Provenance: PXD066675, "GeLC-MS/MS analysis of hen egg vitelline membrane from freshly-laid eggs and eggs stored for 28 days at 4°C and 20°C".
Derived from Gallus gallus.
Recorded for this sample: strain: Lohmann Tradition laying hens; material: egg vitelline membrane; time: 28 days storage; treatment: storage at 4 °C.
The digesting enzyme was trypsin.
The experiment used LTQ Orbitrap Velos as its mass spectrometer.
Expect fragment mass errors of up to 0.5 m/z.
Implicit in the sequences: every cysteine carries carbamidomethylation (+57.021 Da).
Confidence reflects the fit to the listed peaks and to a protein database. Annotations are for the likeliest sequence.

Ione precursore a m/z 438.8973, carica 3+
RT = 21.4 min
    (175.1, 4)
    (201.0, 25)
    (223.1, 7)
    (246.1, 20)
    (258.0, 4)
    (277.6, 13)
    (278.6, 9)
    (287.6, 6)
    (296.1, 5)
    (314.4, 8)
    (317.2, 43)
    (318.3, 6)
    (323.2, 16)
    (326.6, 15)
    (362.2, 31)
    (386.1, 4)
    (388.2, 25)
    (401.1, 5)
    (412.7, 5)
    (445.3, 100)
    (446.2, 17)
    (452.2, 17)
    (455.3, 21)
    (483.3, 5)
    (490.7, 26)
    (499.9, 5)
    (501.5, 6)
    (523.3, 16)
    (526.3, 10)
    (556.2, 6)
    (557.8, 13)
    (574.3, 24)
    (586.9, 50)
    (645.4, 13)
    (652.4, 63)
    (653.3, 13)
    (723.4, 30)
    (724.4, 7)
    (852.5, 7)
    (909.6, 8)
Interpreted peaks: {"175.1": "y1 +R", "246.1": "y2 +A", "317.2": "y3 +A", "388.2": "y4 +A", "445.3": "y5 +G", "223.1": "y5^2+", "574.3": "y6 +E", "287.6": "y6^2+", "645.4": "y7 +A", "323.2": "y7^2+", "501.5": "y10^2+ +RAE", "557.8": "y11^2+ +L", "201.0": "b2 +EA", "499.9": "b10^2+", "556.2": "y6-18", "296.1": "b3-18", "452.2": "b4-18", "523.3": "b5-18", "326.6": "b6-18^2+", "723.4": "b7-18", "362.2": "b7-18^2+", "852.5": "b8-18", "455.3": "b9-18^2+", "490.7": "b10-18^2+", "526.3": "b11-18^2+", "446.2": "y5 13C", "724.4": "b7-18 13C"}
Candidates: {"EALRAEAEGAAAR": "99%"}
Formula: C53H91N19O20
Error: +1.0 ppm
Cleavages seen: 9 of 12
Stretches of unproven order: E1-A2, R4-E6